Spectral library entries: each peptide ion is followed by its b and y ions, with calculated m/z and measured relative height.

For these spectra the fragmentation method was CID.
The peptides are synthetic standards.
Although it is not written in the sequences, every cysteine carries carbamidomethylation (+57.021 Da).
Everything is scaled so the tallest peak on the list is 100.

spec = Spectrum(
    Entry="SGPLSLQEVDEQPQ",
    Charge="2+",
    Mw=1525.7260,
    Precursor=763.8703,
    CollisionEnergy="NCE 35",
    mz_array=[244.129, 355.198, 372.188, 442.230, 501.230, 555.314, 616.257, 683.372, 715.326, 812.415, 844.368, 911.483, 972.427, 1026.510, 1085.511, 1155.553, 1172.543, 1283.611, 1285.627],
    intensity_array=[39, 10, 12, 2, 3, 7, 47, 16, 23, 12, 18, 76, 14, 10, 7, 29, 11, 100, 19],
    label=["y2", "b4", "y3", "b5", "y4", "b6", "y5", "b7", "y6", "b8", "y7", "b9", "y8", "b10", "y9", "b11", "y10", "b12", "y11"]
)

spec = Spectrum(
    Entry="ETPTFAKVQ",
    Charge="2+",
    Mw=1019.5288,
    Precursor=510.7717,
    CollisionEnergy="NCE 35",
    mz_array=[231.098, 246.145, 374.240, 388.203, 395.727, 429.198, 437.737, 445.277, 446.250, 576.266, 592.345, 647.304, 693.393, 775.398, 790.446, 874.467],
    intensity_array=[4, 3, 13, 2, 100, 1, 2, 27, 8, 1, 6, 1, 2, 1, 10, 1],
    label=["b2", "y2", "y3", "b7++", "y7++", "b4", "b8++", "y4", "y8++", "b5", "y5", "b6", "y6", "b7", "y7", "b8"]
)

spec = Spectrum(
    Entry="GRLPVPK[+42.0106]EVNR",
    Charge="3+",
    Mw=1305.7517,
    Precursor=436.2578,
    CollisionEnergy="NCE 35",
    mz_array=[212.637, 262.171, 289.162, 310.698, 327.214, 388.230, 392.719, 395.750, 424.267, 460.272, 509.806, 517.273, 523.335, 566.827, 687.378, 784.431],
    intensity_array=[5, 7, 1, 2, 7, 3, 100, 9, 3, 5, 2, 7, 43, 1, 1, 16],
    label=["b4++", "b5++", "y2", "b6++", "b3", "y3", "y6++", "b7++", "b4", "b8++", "b9++", "y4", "b5", "b10++", "y5", "y6"]
)

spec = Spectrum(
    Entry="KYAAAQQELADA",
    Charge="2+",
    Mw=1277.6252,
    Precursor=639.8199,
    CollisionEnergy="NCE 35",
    mz_array=[205.082, 276.119, 317.171, 363.203, 381.201, 389.203, 434.240, 445.722, 502.264, 505.277, 518.246, 537.783, 595.296, 633.336, 646.304, 761.394, 774.363, 845.400, 890.437, 916.437, 1003.521, 1074.558, 1189.585],
    intensity_array=[8, 10, 1, 3, 2, 6, 19, 2, 13, 23, 11, 22, 100, 13, 1, 13, 19, 14, 18, 6, 33, 43, 1],
    label=["y2", "y3", "b6++", "b3", "b7++", "y4", "b4", "b8++", "b9++", "b5", "y5", "b10++", "b11++", "b6", "y6", "b7", "y7", "y8", "b8", "y9", "b9", "b10", "b11"]
)

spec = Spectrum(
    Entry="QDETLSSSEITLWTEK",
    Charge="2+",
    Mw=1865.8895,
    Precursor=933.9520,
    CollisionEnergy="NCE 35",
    mz_array=[276.155, 373.135, 377.203, 474.183, 510.274, 563.282, 587.267, 597.306, 640.822, 674.299, 676.366, 697.364, 747.888, 761.331, 777.414, 812.409, 848.363, 869.923, 890.498, 977.406, 1019.541, 1090.490, 1106.573, 1191.538, 1193.605, 1280.637, 1304.622, 1393.721, 1490.701, 1494.769, 1591.749, 1623.811, 1720.791, 1738.838],
    intensity_array=[3, 6, 35, 6, 4, 69, 14, 1, 8, 9, 31, 2, 4, 8, 78, 8, 4, 8, 48, 5, 25, 16, 39, 10, 48, 100, 17, 16, 16, 12, 3, 5, 4, 2],
    label=["y2", "b3", "y3", "b4", "y8++", "y4", "b5", "y10++", "y11++", "b6", "y5", "y12++", "y13++", "b7", "y6", "y14++", "b8", "y15++", "y7", "b9", "y8", "b10", "y9", "b11", "y10", "y11", "b12", "y12", "b13", "y13", "b14", "y14", "b15", "y15"]
)